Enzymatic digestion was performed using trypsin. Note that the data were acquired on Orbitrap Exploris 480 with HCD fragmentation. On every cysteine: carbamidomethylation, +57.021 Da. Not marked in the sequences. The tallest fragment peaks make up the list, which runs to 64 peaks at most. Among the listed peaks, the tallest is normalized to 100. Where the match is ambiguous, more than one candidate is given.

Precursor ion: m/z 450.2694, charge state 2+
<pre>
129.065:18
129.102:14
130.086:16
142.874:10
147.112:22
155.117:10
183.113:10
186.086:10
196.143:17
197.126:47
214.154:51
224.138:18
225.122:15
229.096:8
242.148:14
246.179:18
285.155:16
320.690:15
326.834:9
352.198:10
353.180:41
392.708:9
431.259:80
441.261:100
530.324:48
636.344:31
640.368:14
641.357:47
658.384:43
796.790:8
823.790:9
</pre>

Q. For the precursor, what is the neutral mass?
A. The neutral mass is 898.524 Da, from (m/z − 1.00728) × 2.

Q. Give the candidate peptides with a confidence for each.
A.
* QIQVGQVK (99%)

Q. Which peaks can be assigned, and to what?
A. 129.10 = y1-H2O, 130.09 = y1-NH3, 147.11 = y1, 186.09 = int. GQ, 214.15 = a2, 224.14 = b2-H2O, 225.12 = b2-NH3, 242.15 = b2, 246.18 = y2, 285.16 = int. QVG, 352.20 = b3-H2O, 353.18 = b3-NH3, 431.26 = y4, 441.26 = p-H2O^2, 530.32 = y5, 636.34 = b6-H2O, 641.36 = y6-NH3, 658.38 = y6

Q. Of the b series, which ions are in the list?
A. b2.

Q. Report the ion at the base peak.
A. The signal at m/z 441.261 corresponds to p-H2O^2, namely the whole peptide after loss of water.

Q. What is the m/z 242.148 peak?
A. Ion b2 is the peak at m/z 242.148: the first 2 residues (QI), charge 1+.

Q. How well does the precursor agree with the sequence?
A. Error in ppm: +0.7 (calculated m/z 450.2691).